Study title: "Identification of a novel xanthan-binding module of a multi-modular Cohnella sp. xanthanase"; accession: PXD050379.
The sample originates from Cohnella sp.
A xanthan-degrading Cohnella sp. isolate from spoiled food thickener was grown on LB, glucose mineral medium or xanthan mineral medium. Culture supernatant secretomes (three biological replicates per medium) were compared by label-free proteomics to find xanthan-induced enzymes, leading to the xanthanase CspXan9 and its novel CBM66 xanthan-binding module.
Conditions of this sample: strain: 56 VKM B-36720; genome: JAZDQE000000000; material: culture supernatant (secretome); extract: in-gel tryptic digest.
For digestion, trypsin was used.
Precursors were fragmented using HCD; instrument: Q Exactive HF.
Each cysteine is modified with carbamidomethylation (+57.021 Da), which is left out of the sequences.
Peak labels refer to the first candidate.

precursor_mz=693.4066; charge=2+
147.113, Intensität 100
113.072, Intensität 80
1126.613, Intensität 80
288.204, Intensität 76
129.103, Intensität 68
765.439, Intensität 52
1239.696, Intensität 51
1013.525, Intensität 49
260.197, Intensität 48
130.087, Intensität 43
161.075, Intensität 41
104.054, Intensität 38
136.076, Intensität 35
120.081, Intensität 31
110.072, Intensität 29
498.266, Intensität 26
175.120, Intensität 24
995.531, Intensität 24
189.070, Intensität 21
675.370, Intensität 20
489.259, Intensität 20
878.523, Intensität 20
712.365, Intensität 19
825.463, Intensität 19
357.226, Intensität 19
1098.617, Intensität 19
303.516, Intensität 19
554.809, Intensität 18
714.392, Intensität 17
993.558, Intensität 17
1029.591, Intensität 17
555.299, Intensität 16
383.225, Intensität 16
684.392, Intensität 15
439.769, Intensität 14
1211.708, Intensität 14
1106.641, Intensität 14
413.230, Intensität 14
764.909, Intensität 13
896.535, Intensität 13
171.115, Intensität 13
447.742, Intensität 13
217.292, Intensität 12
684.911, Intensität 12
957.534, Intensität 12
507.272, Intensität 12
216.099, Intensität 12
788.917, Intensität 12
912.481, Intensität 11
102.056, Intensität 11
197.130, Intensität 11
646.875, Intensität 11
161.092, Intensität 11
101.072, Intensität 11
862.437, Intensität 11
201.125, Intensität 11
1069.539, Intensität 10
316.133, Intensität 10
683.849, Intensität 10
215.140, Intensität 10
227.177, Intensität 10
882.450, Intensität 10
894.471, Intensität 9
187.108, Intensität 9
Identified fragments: {"147.11": "y1+", "260.20": "y2+", "1029.59": "y9+", "201.13": "b2+", "357.23": "b3+", "712.37": "b6+", "413.23": "b7++", "912.48": "b8+", "1013.53": "b9+", "507.27": "b9++", "1126.61": "b10+", "1239.70": "b11+", "129.10": "y1-H2O+", "130.09": "y1-NH3+", "894.47": "b8-H2O+", "447.74": "b8-H2O++", "995.53": "b9-H2O+", "498.27": "b9-H2O++", "554.81": "b10-H2O++", "555.30": "b10-NH3++", "1098.62": "a10+", "1211.71": "a11+", "684.39": "prec-H2O++", "102.06": "E immonium"}
Call: SIRPEEISTLIK (confidence 99%)
Calculated monoisotopic mass: 1384.7926 Da
Error: +4.4 ppm
Share of listed intensity explained: 46%
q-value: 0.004
Precursor neutral mass: 1384.799 Da